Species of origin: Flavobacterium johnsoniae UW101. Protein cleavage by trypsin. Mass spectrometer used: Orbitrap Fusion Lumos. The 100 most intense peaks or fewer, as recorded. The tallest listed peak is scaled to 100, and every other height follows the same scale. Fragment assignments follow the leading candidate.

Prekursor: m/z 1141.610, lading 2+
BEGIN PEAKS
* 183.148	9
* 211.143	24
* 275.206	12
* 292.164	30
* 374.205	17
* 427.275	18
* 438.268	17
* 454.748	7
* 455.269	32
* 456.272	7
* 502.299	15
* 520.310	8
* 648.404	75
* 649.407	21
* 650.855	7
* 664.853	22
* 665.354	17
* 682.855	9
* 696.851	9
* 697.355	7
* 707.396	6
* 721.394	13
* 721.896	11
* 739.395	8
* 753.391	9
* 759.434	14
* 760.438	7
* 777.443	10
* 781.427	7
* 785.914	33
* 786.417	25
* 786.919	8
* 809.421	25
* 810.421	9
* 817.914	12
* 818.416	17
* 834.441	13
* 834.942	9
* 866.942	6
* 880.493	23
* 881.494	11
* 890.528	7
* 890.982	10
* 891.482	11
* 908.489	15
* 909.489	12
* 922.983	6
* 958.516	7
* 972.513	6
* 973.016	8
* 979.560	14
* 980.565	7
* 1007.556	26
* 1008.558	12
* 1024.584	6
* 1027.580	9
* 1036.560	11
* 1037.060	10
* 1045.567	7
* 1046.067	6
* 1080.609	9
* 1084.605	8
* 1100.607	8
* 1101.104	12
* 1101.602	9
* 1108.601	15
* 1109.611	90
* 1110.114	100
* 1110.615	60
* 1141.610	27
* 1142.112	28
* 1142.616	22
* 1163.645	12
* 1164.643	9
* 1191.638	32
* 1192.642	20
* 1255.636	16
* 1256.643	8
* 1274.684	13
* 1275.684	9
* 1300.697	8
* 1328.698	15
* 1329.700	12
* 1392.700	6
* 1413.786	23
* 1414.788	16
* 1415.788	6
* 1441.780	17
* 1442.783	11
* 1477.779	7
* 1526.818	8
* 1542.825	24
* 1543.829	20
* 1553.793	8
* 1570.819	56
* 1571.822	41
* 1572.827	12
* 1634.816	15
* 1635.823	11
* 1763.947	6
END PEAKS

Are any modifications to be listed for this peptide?
Yes. Mods: oxidation on M11.

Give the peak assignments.
* 275.206 = y2 +KK
* 438.268 = y3 +Y
* 648.404 = y5 +PL
* 777.443 = y6 +E
* 890.528 = y7 +I
* 1027.580 = y8 +H
* 455.269 = b4
* 809.421 = b7 +PQE
* 908.489 = b8 +V
* 1007.556 = b9 +V
* 1108.601 = b10 +T
* 1255.636 = b11 +M[Oxidation]
* 1392.700 = b12 +H
* 696.851 = b12²⁺
* 753.391 = b13²⁺ +I
* 1634.816 = b14 +E
* 817.914 = b14²⁺
* 922.983 = b16²⁺ +PL
* 759.434 = y6-H2O
* 1763.947 = y15-CH4SO
* 1191.638 = b11-CH4SO
* 1328.698 = b12-CH4SO
* 1441.780 = b13-CH4SO
* 1570.819 = b14-CH4SO
* 427.275 = a4
* 781.427 = a7
* 880.493 = a8
* 979.560 = a9
* 1080.609 = a10
* 1109.611 = p-CH4SO²⁺
* 1141.610 = p²⁺
* 374.205 = internal-PLY
* 502.299 = internal-PLYK
* 456.272 = b4 iso1
* 649.407 = y5 iso1
* 697.355 = b12²⁺ iso1
* 760.438 = y6-H2O iso1
* 810.421 = b7 iso1
* 818.416 = b14²⁺ iso1
* 881.494 = a8 iso1
* 909.489 = b8 iso1
* 980.565 = a9 iso1
* 1008.558 = b9 iso1
* 1110.114 = p-CH4SO²⁺ iso1
* 1110.615 = p-CH4SO²⁺ iso2
* 1142.112 = p²⁺ iso1
* 1142.616 = p²⁺ iso2
* 1192.642 = b11-CH4SO iso1
* 1256.643 = b11 iso1
* 1329.700 = b12-CH4SO iso1
* 1442.783 = b13-CH4SO iso1
* 1571.822 = b14-CH4SO iso1
* 1572.827 = b14-CH4SO iso2
* 1635.823 = b14 iso1

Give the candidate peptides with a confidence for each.
RQAVPQEVVTM[Oxidation]HIEPLYKK - very high

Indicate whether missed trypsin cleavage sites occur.
2 left uncut: after R1 and K18.

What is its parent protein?
PAS/PAC sensor protein (Fjoh_2525, A5FGW8), residues 122 to 140.